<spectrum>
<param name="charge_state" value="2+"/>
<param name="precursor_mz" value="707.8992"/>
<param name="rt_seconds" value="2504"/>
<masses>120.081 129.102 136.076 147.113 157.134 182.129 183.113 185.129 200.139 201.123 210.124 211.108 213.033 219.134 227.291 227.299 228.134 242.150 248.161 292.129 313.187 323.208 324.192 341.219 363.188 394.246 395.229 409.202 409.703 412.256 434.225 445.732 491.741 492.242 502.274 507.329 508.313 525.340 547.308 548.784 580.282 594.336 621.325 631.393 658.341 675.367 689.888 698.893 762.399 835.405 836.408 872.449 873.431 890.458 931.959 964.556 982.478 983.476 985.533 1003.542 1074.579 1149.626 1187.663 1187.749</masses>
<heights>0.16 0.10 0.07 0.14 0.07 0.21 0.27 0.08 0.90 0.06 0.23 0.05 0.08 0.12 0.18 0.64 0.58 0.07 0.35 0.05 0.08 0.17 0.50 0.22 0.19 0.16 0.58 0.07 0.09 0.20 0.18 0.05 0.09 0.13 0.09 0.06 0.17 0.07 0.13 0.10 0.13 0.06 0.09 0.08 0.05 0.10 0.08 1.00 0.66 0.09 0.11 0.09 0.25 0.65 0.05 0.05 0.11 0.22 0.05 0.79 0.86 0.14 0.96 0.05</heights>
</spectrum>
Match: QVLALQSQLADTK, probability 0.99
Molecular formula: C61H107N17O21
Theoretical neutral mass: 1413.7827 Da
Precursor mass error: +0.8 ppm
Matched intensity: 77%
Bonds covered: 11 of 12
Protein match: Myosin-10 (MYH10, P35580)
Neutral mass: 1413.784 Da
Peaks accounted for: 129.102 [y1-18]; 147.113 [y1]; 157.134 [int(LA-28)]; 185.129 [int(LA)]; 200.139 [a2]; 210.124 [b2-18]; 211.108 [b2-17]; 228.134 [b2]; 242.150 [int(LQ)]; 248.161 [y2]; 313.187 [int(ALQ)]; 323.208 [b3-18]; 324.192 [b3-17]; 341.219 [b3]; 363.188 [y3]; 394.246 [b4-18]; 395.229 [b4-17]; 412.256 [b4]; 434.225 [y4]; 445.732 [y8^2+]; 502.274 [y9^2+]; 507.329 [b5-18]; 508.313 [b5-17]; 525.340 [b5]; 547.308 [y5]; 594.336 [y11^2+]; 658.341 [y6-17]; 675.367 [y6]; 698.893 [prec-18^2+]; 762.399 [y7]; 872.449 [y8-18]; 873.431 [y8-17]; 890.458 [y8]; 985.533 [y9-18]; 1003.542 [y9]; 1074.579 [y10]; 1149.626 [b11-18]; 1187.663 [y11]

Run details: The analysed material came from Homo sapiens. Digested with trypsin. The peptide ions were fragmented by HCD; the mass spectrometer was Orbitrap Exploris 480.